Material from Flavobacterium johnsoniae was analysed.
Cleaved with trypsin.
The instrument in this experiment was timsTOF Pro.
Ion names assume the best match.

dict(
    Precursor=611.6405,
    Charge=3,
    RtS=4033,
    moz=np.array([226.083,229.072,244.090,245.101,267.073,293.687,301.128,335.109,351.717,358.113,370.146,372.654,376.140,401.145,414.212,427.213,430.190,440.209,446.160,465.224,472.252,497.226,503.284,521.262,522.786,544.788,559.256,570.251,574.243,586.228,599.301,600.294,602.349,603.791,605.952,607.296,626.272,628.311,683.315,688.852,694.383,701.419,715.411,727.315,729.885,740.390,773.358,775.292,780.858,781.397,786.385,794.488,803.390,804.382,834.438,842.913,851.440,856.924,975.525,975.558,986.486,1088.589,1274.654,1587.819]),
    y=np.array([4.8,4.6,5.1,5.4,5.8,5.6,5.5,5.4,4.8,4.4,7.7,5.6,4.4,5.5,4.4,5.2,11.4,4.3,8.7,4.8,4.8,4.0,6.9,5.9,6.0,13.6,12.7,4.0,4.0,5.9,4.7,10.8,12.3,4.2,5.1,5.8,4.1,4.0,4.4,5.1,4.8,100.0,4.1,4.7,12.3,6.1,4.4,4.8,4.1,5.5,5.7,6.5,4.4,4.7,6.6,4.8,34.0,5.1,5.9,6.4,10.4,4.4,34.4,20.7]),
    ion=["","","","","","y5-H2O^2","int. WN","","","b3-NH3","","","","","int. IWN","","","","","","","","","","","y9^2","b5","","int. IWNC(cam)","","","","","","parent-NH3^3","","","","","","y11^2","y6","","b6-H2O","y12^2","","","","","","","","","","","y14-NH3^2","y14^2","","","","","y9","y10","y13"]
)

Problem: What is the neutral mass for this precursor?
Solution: 1831.900 Da, obtained as 3 × (m/z − 1.00728).

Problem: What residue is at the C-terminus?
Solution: Lysine, symbol K.

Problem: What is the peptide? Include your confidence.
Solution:
1) MNEAIWNC(cam)LPESLKK	99%

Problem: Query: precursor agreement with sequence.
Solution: Theoretical m/z 611.6393; mass error +2.0 ppm.

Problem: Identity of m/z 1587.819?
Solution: m/z 1587.819 represents y13, namely the last 13 residues (EAIWNCLPESLKK), charge 1+.